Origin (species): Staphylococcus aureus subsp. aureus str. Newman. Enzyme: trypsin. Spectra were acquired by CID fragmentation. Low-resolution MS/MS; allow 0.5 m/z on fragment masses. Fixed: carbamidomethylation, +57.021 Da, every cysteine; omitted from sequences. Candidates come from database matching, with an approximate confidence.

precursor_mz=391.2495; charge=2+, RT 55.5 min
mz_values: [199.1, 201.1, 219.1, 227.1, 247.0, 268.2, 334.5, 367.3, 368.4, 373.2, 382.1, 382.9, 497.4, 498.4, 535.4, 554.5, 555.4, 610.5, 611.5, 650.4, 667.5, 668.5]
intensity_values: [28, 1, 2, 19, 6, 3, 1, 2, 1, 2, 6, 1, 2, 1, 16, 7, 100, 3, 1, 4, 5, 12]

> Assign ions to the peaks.
mz,ion
555.4,y(5)
668.5,y(6)
227.1,b(2)
650.4,y(6)-H2O
199.1,a(2)

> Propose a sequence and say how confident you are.
LLGELTK(+8.01), very high

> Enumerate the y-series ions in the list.
y5 and y6.

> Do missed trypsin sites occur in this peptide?
Missed cleavages: none.

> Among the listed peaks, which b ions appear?
b2.